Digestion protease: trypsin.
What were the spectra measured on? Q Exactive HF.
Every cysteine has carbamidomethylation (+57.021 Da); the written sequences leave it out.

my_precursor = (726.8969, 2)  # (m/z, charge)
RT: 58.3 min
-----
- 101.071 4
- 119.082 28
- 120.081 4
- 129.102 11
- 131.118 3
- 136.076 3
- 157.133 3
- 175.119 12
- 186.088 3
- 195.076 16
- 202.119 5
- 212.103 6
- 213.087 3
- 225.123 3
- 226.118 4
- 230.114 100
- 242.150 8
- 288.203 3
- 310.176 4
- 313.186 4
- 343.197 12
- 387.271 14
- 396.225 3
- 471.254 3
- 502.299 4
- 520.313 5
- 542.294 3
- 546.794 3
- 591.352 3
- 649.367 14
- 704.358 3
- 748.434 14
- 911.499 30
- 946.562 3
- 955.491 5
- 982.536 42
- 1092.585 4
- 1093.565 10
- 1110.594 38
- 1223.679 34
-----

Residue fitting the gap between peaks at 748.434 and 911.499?
A difference of 163.065 is observed; it matches tyrosine (Y), residue mass 163.063.

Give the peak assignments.
- Imm-Q, 101.071
- Imm-F, 120.081
- Imm-Y, 136.076
- y1, 175.119
- a2, 202.119
- b2-H2O, 212.103
- b2-NH3, 213.087
- b2, 230.114
- internal-QI, 242.150
- y2, 288.203
- internal-IQA, 313.186
- b3, 343.197
- y3, 387.271
- b4, 471.254
- y4, 502.299
- b5, 542.294
- y9-H2O 2+, 546.794
- y5, 649.367
- y6, 748.434
- y7, 911.499
- y8, 982.536
- y9-H2O, 1092.585
- y9-NH3, 1093.565
- y9, 1110.594
- y10, 1223.679

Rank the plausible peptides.
TQIQAYVFDVIR [secure, 99%]

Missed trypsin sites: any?
None present.

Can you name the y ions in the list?
y1, y2, y3, y4, y5, y6, y7, y8, y9 and y10.